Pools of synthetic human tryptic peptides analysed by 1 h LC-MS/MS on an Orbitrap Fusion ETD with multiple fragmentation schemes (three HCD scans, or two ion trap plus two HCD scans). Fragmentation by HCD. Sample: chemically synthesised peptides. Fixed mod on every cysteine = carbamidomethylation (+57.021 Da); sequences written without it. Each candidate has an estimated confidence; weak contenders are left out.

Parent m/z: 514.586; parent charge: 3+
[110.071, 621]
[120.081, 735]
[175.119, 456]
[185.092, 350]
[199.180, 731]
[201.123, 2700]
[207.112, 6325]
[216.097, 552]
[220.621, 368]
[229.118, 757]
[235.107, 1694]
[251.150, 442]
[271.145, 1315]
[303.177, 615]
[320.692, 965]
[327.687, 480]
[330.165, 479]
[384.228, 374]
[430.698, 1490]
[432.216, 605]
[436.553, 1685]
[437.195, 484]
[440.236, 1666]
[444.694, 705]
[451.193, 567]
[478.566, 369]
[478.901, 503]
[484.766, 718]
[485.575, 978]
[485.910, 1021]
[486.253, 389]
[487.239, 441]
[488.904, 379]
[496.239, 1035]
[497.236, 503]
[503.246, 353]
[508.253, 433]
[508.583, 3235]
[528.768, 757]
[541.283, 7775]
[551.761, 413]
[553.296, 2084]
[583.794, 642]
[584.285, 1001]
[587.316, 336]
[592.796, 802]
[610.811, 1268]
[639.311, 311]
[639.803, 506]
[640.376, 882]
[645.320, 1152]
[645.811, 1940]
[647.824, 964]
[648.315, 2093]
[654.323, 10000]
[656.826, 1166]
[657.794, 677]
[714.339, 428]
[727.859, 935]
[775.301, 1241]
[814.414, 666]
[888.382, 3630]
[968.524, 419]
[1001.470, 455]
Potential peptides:
#1 SFSDHSNLITHQR (0.99)
Modifications: none | Monoisotopic mass: 1540.7383 Da | Stretches of unproven order: S6-N7
Fragment assignments:
175.119 → y1
303.177 → y2
440.236 → y3
220.621 → y3^2
541.283 → y4
271.145 → y4^2
327.687 → y5^2
384.228 → y6^2
968.524 → y8
484.766 → y8^2
553.296 → y9^2
610.811 → y10^2
654.323 → y11^2
436.553 → y11^3
727.859 → y12^2
485.575 → y12^3
235.107 → b2
775.301 → b7
888.382 → b8
444.694 → b8^2
1001.470 → b9
551.761 → b10^2
645.320 → y11-18^2
645.811 → y11-17^2
207.112 → a2
508.583 → precursor-18^3
110.071 → Imm-H
120.081 → Imm-F
485.910 → y12^3 13C